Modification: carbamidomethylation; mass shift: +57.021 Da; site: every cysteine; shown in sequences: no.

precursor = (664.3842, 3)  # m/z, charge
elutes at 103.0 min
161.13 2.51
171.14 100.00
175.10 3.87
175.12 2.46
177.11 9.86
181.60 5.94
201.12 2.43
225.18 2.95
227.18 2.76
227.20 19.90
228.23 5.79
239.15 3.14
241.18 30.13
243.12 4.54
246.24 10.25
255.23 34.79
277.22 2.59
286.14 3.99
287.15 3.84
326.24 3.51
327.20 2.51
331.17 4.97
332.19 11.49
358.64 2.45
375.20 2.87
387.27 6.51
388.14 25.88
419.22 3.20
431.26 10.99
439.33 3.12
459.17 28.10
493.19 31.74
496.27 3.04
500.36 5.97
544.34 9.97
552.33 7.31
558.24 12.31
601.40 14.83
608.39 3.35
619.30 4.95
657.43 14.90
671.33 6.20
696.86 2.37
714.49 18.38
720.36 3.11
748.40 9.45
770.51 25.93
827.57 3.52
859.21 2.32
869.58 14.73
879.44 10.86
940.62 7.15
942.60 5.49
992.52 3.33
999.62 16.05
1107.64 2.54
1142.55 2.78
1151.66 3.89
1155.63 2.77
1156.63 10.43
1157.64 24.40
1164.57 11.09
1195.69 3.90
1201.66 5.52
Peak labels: 175.12 = y1, 387.27 = y3, 500.36 = y4, 601.40 = y5, 714.49 = y6, 748.40 = b7, 827.57 = y7, 879.44 = b8, 942.60 = y8, 992.52 = b9, 999.62 = y9, 1164.57 = b11
Candidate: KVSFTGQMLGDILTLLVR, probability 99%
Molecular formula: C90H155N23O25S | Monoisotopic mass: 1990.1285 Da | Intensity explained: 16% | Bond coverage: 10 of 17 | From protein: Small ribosomal subunit protein mS39 (Ptcd3, A1Z9A8) | Organism: Drosophila melanogaster | Precursor neutral mass: 1990.131 Da

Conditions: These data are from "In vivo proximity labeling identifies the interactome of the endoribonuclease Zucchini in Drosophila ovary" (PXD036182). Organism of origin: Drosophila melanogaster. The sample: material: ovary; extract: streptavidin-enriched biotinylated peptides. Protease for the digest: trypsin. Note that the data were acquired on Orbitrap Eclipse with HCD fragmentation.